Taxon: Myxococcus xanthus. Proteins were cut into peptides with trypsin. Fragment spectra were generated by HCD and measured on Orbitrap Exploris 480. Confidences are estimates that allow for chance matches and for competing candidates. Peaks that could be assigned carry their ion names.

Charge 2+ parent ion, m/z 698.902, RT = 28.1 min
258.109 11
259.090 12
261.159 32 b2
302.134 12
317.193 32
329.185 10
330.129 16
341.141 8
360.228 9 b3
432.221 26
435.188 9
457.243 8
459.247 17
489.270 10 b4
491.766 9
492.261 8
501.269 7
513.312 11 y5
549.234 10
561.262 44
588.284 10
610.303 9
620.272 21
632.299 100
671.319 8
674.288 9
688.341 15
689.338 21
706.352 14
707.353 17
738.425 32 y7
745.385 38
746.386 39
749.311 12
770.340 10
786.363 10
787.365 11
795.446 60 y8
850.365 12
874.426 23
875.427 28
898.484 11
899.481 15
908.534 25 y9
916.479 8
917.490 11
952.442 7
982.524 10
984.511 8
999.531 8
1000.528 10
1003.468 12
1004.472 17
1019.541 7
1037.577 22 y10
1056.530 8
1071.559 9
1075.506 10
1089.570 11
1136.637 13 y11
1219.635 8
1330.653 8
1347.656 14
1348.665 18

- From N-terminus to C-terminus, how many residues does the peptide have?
  Residues: 13.

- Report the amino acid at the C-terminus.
  Arginine, i.e. R.

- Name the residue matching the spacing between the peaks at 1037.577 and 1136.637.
  The separation is 99.060, consistent with valine (V) at residue mass 99.068.

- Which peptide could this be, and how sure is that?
  1. LFVELGPQPALGR	almost certain

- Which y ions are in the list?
  y5, y7, y8, y9, y10 and y11.

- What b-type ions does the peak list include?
  b2, b3 and b4.

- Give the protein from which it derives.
  SDR family NAD(P)-dependent oxidoreductase (HNV28_06910, A0A7Y4IG84), residues 2634 to 2646; it is shared, with other genes numbering 1.

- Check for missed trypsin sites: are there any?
  None.